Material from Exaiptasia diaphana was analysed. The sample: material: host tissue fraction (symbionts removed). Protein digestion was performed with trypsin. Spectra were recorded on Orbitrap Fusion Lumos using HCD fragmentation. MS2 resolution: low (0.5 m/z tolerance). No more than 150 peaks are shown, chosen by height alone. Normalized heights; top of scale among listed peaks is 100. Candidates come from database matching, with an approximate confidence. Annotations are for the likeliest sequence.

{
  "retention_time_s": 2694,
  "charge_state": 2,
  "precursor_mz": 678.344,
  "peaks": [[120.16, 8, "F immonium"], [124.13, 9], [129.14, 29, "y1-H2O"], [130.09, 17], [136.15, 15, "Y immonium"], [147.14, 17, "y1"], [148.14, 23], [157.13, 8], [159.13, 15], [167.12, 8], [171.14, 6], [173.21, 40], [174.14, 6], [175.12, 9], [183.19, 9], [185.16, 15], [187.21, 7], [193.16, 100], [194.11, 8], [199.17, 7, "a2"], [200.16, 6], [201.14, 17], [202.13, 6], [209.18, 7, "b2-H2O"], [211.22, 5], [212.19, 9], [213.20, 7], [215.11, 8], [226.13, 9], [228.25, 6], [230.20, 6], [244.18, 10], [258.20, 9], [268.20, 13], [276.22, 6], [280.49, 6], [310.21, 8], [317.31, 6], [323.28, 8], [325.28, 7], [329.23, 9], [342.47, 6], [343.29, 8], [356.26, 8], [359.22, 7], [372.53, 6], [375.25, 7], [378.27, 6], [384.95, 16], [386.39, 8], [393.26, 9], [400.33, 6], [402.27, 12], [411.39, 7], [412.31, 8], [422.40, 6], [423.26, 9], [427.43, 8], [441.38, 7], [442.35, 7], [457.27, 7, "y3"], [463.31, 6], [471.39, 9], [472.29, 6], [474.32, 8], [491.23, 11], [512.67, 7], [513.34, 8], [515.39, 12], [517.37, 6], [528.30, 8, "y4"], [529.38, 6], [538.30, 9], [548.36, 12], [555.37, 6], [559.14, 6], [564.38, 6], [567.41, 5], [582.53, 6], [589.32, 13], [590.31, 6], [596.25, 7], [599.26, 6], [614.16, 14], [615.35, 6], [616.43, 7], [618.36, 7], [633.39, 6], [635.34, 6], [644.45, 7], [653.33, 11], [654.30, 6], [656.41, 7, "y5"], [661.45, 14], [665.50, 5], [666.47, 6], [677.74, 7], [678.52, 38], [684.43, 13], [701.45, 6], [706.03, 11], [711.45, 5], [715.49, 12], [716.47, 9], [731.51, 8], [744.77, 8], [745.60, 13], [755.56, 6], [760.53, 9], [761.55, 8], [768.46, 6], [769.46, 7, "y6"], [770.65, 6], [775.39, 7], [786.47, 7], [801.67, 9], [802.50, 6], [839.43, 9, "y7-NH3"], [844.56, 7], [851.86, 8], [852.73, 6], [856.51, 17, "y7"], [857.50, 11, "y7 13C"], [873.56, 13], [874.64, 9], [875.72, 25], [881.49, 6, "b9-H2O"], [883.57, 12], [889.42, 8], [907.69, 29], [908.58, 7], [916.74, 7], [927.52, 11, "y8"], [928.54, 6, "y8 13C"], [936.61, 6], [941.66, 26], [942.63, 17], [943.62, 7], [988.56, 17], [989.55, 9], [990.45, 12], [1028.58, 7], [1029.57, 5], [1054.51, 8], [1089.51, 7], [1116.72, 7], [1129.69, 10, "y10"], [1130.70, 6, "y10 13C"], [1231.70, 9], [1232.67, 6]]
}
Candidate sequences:
* EPTTASLQAFYK 90%
Mods: none | Elemental formula: C62H94N14O20 | Monoisotopic mass: 1354.6769 Da | Share of listed intensity explained: 12% | Backbone bonds with an ion: 8 of 11 | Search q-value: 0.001 | Protein match: Protein disulfide-isomerase (A0A913XLJ2) | Species: Exaiptasia diaphana | Order not fixed by the main ion series: E1-P2, F10-Y11